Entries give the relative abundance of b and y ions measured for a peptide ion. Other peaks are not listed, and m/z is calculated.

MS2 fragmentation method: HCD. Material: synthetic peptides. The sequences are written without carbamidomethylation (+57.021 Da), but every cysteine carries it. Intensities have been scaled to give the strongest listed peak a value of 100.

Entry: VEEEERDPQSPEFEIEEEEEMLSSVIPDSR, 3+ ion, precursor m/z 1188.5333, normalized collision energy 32
	175.119(10) y1
	229.118(5) b2
	262.151(66) y2
	474.231(100) y4
	587.315(40) y5
	686.383(18) y6
	772.347(5) b6
	773.415(25) y7
	860.447(48) y8
	887.374(17) b7
	972.429(6) b16^2+
	973.531(20) y9
	1104.572(16) y10
	1199.517(25) b10
	1230.514(5) b20^2+
	1233.614(8) y11
	1362.657(6) y12
	1425.613(7) b12
	1620.742(6) y14
	1701.724(6) b14
	1814.808(6) b15

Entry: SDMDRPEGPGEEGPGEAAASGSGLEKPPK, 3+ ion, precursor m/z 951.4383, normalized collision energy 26
	244.166(13) y2
	341.218(100) y3
	449.134(7) b4
	469.313(25) y4
	500.277(16) y10^2+
	535.796(13) y11^2+
	571.314(22) y12^2+
	605.235(34) b5
	606.833(15) y13^2+
	650.759(7) b12^2+
	679.270(14) b13^2+
	727.796(6) b14^2+
	748.391(46) y16^2+
	756.307(21) b15^2+
	768.461(7) y7
	776.902(57) y17^2+
	820.828(62) b16^2+
	831.330(37) b7
	841.423(14) y18^2+
	855.493(14) y8
	856.347(73) b17^2+
	888.352(26) b8
	891.865(55) b18^2+
	912.515(55) y9
	927.384(34) b19^2+
	970.900(10) b20^2+
	982.982(13) y21^2+
	999.547(85) y10
	1011.492(18) y22^2+
	1042.426(8) b10
	1070.584(74) y11
	1124.540(14) y24^2+
	1141.621(58) y12
	1171.468(22) b11
	1192.501(14) b25^2+
	1212.658(46) y13
	1256.548(14) b26^2+
	1300.511(50) b12
	1357.532(47) b13
	1640.649(10) b16
	1782.724(8) b18

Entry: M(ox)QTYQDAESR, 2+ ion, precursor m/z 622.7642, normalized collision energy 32
	175.119(8) y1
	262.151(46) y2
	276.101(69) b2
	353.162(2) y6^2+
	377.149(27) b3
	391.194(16) y3
	434.693(3) y7^2+
	462.231(46) y4
	485.217(1) y8^2+
	549.247(1) y9^2+
	577.258(53) y5
	668.271(1) b5
	705.316(56) y6
	783.298(1) b6
	854.335(1) b7
	868.380(75) y7
	969.427(100) y8
	983.378(1) b8
	1097.486(8) y9

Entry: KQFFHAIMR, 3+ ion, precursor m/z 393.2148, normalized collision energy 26
	175.119(20) y1
	257.161(1) b2
	306.159(20) y2
	314.173(41) y5^2+
	344.682(16) b5^2+
	380.200(5) b6^2+
	387.708(13) y6^2+
	404.229(4) b3
	419.243(47) y3
	461.242(20) y7^2+
	490.281(100) y4
	525.271(17) y8^2+
	551.298(12) b4
	627.340(29) y5
	688.357(3) b5
	774.408(19) y6
	921.476(3) y7

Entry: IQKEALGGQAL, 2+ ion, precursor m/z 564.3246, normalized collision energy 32
	132.102(63) y1
	203.139(100) y2
	242.150(89) b2
	331.198(6) y3
	342.208(2) b6^2+
	370.245(7) b3
	370.719(2) b7^2+
	388.219(4) y4
	399.229(14) b8^2+
	443.753(2) y9^2+
	445.241(13) y5
	463.259(53) b9^2+
	498.777(26) b10^2+
	499.287(42) b4
	507.783(4) y10^2+
	558.325(14) y6
	570.325(34) b5
	629.362(4) y7
	683.409(37) b6
	740.430(11) b7
	758.404(3) y8
	797.452(19) b8
	886.499(70) y9
	925.510(32) b9
	996.547(16) b10
	1014.558(15) y10

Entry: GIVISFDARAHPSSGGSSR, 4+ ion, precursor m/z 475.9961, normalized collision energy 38
	171.113(35) b2
	175.119(29) y1
	262.151(3) y2
	270.181(7) b3
	367.675(17) y8^2+
	406.204(7) y4
	463.226(20) y5
	470.297(2) b5
	506.906(2) y15^3+
	549.774(2) y11^2+
	550.258(42) y6
	576.288(14) b18^3+
	585.292(97) y12^2+
	637.290(54) y7
	642.806(18) y13^2+
	716.340(25) y14^2+
	734.343(57) y8
	759.856(100) y15^2+
	816.398(11) y16^2+
	871.402(11) y9
	942.439(10) y10

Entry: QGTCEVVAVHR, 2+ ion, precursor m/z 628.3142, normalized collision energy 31
	175.119(29) y1
	186.087(11) b2
	287.135(19) b3
	312.178(45) y2
	411.246(29) y3
	447.166(2) b4
	482.283(78) y4
	485.250(8) y8^2+
	535.774(11) y9^2+
	576.208(3) b5
	581.352(100) y5
	675.277(2) b6
	680.420(66) y6
	809.463(43) y7
	969.493(39) y8
	1070.541(18) y9
	1127.563(15) y10

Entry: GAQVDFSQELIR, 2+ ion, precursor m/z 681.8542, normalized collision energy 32
	129.066(24) b2
	175.119(17) y1
	257.124(60) b3
	288.203(8) y2
	356.193(6) b4
	401.287(10) y3
	446.748(1) y7^2+
	471.220(2) b5
	530.330(9) y4
	617.825(1) y10^2+
	618.288(1) b6
	658.388(12) y5
	705.320(1) b7
	745.420(42) y6
	892.489(50) y7
	962.421(1) b9
	1007.516(100) y8
	1075.505(1) b10
	1106.584(53) y9
	1234.643(2) y10

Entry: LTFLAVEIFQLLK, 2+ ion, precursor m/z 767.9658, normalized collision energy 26
	147.113(17) y1
	215.139(14) b2
	260.197(11) y2
	362.207(28) b3
	373.281(10) y3
	475.292(16) b4
	501.340(10) y4
	546.329(20) b5
	587.366(2) y10^2+
	645.397(11) b6
	648.408(23) y5
	660.900(8) y11^2+
	761.492(24) y6
	774.440(11) b7
	887.524(6) b8
	890.535(71) y7
	989.603(84) y8
	1034.592(3) b9
	1060.640(100) y9
	1162.651(2) b10
	1173.724(26) y10
	1320.793(22) y11
	1421.840(3) y12

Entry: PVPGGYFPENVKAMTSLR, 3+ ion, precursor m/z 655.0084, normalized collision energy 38
	175.119(49) y1
	197.128(38) b2
	288.203(9) y2
	403.731(8) y7^2+
	476.283(15) y4
	510.287(3) y9^2+
	574.808(3) y10^2+
	607.323(27) y5
	623.335(67) y11^2+
	678.360(67) y6
	696.869(16) y12^2+
	806.455(52) y7
	835.422(11) y15^2+
	883.948(4) y16^2+
	905.524(17) y8
	1019.567(19) y9
	1148.609(16) y10
	1245.662(100) y11
	1392.730(11) y12